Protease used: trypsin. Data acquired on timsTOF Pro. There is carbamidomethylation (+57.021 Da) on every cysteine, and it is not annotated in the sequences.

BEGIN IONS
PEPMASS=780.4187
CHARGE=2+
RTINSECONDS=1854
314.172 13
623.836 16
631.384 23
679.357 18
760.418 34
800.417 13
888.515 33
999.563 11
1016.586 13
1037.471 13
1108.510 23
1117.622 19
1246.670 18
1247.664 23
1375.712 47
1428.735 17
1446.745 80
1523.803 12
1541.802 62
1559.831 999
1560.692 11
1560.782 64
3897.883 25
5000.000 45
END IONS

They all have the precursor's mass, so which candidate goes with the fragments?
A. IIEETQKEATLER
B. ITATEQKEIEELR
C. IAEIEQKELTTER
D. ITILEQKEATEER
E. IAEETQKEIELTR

The answer is IAEETQKEIELTR, option E.

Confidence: 99%
Fragment assignments: 314.17 b3 | 623.84 y10++ | 631.38 y5 | 679.36 y11-H2O++ | 760.42 y6 | 800.42 b7 | 888.52 y7 | 999.56 y8-NH3 | 1016.59 y8 | 1117.62 y9 | 1246.67 y10 | 1247.66 y10 13C | 1375.71 y11 | 1428.74 y12-H2O | 1446.75 y12 | 1559.83 p